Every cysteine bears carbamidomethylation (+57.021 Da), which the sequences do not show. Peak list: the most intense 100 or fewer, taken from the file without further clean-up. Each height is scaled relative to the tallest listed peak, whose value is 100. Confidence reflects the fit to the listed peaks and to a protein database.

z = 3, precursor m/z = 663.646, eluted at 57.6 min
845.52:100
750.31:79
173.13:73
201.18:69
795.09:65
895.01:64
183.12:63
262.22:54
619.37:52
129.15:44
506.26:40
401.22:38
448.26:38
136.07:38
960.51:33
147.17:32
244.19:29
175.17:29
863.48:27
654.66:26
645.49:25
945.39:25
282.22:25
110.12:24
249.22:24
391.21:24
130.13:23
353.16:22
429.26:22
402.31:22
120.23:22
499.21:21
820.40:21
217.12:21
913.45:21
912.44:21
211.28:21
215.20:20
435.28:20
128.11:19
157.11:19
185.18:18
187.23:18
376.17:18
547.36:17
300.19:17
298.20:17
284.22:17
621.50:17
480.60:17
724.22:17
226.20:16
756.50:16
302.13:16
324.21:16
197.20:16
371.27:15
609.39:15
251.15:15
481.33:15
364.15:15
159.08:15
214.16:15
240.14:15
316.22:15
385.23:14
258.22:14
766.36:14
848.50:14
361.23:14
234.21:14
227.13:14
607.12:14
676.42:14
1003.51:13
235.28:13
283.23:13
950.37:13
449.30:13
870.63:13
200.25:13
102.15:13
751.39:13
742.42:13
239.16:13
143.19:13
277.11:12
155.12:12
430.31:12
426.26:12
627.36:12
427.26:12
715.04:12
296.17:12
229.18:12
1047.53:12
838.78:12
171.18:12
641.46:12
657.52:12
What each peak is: 750.31 (y6) | 262.22 (y2) | 619.37 (y5) | 506.26 (y4) | 960.51 (y8) | 244.19 (y2-H2O) | 175.17 (y1) | 863.48 (y7) | 391.21 (y3) | 499.21 (b4) | 215.20 (a2) | 157.11 (y1-H2O) | 371.27 (b3) | 751.39 (y6 isotope) | 742.42 (b6 or b13^2) | 627.36 (b5) | 1047.53 (y9)
Assignment: ELQQQDAESPLMIDESR, probability 0.99
Calculated monoisotopic mass: 1987.9157 Da | Neutral mass: 1987.916 Da | Order not fixed by the main ion series: E1-Q3, D6-E8

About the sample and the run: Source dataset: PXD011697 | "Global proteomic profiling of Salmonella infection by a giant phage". This sample is of Salmonella phage SPN3US origin. Sample details: material: cells; medium: M9CA medium with glucose. Proteins were proteolysed with trypsin. The data come from Orbitrap Fusion Lumos. Fragment masses are of low resolution, good to about 0.5 m/z.